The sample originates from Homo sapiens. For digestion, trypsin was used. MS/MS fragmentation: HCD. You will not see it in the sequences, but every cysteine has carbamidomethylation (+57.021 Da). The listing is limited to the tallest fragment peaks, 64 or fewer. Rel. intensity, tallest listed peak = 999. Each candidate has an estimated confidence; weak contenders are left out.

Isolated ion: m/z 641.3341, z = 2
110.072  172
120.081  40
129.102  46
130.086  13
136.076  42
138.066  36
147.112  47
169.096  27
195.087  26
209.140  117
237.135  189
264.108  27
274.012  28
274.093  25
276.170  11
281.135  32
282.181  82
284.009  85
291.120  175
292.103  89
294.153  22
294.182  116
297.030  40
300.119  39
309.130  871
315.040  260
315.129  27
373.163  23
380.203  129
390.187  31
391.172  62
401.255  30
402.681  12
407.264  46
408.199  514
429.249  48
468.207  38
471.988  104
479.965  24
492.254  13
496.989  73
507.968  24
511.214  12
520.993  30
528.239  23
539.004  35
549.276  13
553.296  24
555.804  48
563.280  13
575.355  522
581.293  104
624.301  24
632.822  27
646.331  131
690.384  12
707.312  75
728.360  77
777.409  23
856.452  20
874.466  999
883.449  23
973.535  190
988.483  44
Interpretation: NGHVPSDPALFK
Reliability: 99%
Modified residues: none
Monoisotopic mass: 1280.6513 Da
Bonds covered: 10 of 11
Source protein: Transcription initiation factor TFIID subunit 2 (TAF2, Q6P1X5)
Position in protein: 864-875
Species: Homo sapiens
Order taken from the database: N1-G2
Assignments: 147.112 y1+, 294.182 y2+, 407.264 y3+, 575.355 y5+, 690.384 y6+, 777.409 y7+, 874.466 y8+, 973.535 y9+, 555.804 y10++, 309.130 b3+, 408.199 b4+, 707.312 b7+, 402.681 b8++, 988.483 b10+, 129.102 y1-H2O+, 130.086 y1-NH3+, 276.170 y2-H2O+, 380.203 y7-H2O++, 856.452 y8-H2O+, 291.120 b3-H2O+, 292.103 b3-NH3+, 390.187 b4-H2O+, 391.172 b4-NH3+, 281.135 a3+, 632.822 prec-NH3++, 169.096 int(PA), 195.087 int(GH), 209.140 int(HV-CO), 237.135 int(HV), 282.181 int(PAL), 294.153 int(GHV), 300.119 int(PSD), 429.249 int(PALF), 468.207 int(PSDPA), 581.293 int(PSDPAL), 110.072 immonium H, 120.081 immonium F